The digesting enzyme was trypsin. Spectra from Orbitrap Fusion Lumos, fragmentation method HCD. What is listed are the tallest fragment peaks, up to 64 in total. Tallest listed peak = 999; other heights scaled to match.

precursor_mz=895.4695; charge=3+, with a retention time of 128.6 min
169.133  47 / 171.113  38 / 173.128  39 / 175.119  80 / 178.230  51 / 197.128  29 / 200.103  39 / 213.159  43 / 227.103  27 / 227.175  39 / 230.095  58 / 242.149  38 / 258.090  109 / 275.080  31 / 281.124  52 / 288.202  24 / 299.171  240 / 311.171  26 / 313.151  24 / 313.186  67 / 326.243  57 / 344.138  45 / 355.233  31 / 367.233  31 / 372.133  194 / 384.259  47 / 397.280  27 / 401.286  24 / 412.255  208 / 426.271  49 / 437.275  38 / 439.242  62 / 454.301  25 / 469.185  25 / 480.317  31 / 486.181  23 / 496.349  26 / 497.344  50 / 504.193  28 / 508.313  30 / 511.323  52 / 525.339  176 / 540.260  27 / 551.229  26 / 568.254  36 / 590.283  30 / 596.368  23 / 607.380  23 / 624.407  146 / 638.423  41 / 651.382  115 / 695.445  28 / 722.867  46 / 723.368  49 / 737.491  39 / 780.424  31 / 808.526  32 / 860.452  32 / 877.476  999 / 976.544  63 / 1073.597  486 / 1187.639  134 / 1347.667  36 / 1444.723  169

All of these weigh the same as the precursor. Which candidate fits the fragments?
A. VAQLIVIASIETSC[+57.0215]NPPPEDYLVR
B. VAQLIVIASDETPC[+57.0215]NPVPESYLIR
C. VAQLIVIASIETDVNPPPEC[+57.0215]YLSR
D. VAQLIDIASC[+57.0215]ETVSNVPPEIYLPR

VAQLIVIASDETPC[+57.0215]NPVPESYLIR, candidate B.

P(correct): 99%
Explained peaks: 169.13 = internal-PV-CO, 171.11 = b2, 175.12 = y1, 197.13 = internal-PV, 200.10 = internal-AQ, 213.16 = internal-IV, 227.10 = internal-PE, 227.18 = internal-LI, 230.10 = internal-PC[+57.0215]-CO, 242.15 = internal-QL, 258.09 = internal-PC[+57.0215], 275.08 = internal-C[+57.0215]N, 288.20 = y2, 299.17 = b3, 311.17 = internal-NPV, 313.19 = internal-AQL, 326.24 = internal-LIV, 355.23 = internal-QLI, 372.13 = internal-PC[+57.0215]N, 384.26 = y3-NH3, 397.28 = internal-IVIA, 401.29 = y3, 412.26 = b4, 426.27 = internal-AQLI, 439.24 = y7^2, 454.30 = internal-QLIV, 469.19 = internal-PC[+57.0215]NP, 497.34 = a5, 508.31 = b5-NH3, 525.34 = b5, 568.25 = internal-PC[+57.0215]NPV, 590.28 = internal-PESYL, 607.38 = b6-NH3, 624.41 = b6, 651.38 = y5, 722.87 = y12^2, 723.37 = y12^2 isotope, 737.49 = b7, 780.42 = y6, 808.53 = b8, 860.45 = y7-NH3, 877.48 = y7, 976.54 = y8, 1073.60 = y9, 1187.64 = y10, 1347.67 = y11, 1444.72 = y12